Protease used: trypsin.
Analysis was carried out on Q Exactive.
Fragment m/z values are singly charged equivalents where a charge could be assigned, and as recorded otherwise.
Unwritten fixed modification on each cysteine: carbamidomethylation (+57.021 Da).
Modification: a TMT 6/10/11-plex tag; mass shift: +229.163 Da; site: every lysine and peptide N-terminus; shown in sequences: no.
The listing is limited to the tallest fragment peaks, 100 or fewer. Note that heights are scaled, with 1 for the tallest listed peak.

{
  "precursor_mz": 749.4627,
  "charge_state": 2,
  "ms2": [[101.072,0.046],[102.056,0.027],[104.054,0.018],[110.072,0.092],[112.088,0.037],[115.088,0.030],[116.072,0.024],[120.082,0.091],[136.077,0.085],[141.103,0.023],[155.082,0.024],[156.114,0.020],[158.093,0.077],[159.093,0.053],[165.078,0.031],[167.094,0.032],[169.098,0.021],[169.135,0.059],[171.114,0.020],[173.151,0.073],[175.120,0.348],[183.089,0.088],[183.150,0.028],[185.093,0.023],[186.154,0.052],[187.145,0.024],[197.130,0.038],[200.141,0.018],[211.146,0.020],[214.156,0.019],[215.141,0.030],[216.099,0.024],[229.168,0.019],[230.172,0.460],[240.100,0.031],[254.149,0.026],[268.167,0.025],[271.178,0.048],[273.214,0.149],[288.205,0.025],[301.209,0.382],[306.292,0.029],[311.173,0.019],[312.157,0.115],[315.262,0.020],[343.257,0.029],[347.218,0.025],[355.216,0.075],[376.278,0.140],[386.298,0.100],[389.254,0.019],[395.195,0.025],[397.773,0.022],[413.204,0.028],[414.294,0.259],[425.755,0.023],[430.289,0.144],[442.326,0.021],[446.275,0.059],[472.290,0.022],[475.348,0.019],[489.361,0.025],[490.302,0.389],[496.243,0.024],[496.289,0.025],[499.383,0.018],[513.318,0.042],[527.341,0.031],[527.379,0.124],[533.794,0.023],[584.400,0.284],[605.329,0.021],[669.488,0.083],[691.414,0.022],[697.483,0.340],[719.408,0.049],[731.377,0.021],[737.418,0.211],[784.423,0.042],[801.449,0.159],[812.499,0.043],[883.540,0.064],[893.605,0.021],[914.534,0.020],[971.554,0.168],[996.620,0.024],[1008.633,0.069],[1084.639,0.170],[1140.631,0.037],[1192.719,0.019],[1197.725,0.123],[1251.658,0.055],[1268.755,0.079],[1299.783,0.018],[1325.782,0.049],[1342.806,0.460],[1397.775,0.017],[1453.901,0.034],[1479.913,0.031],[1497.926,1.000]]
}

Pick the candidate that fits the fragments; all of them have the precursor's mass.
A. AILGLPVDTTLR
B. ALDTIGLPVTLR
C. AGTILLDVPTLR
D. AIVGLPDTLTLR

A, sequence AILGLPVDTTLR.

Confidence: very high, 99%
Fragment matches:
- imm. R-NH3, 112.088
- y1-NH3, 158.093
- internal-PV-CO, 169.135
- internal-LG, 171.114
- y1, 175.120
- internal-LP-CO, 183.150
- internal-TL-CO, 187.145
- internal-PV, 197.130
- internal-LP, 211.146
- internal-TL, 215.141
- tag ion, 230.172
- internal-GLP, 268.167
- y2-NH3, 271.178
- a1, 273.214
- y2, 288.205
- b1, 301.209
- internal-PVD, 312.157
- a2, 386.298
- y3, 389.254
- internal-PVDT, 413.204
- b2, 414.294
- y4-H2O, 472.290
- y4, 490.302
- a3, 499.383
- b3, 527.379
- b4, 584.400
- y5, 605.329
- a5, 669.488
- b5, 697.483
- y7-NH3, 784.423
- y7, 801.449
- b7, 893.605
- y8, 914.534
- y9, 971.554
- b8, 1008.633
- y10, 1084.639
- b10-H2O, 1192.719
- y11, 1197.725
- p, 1497.926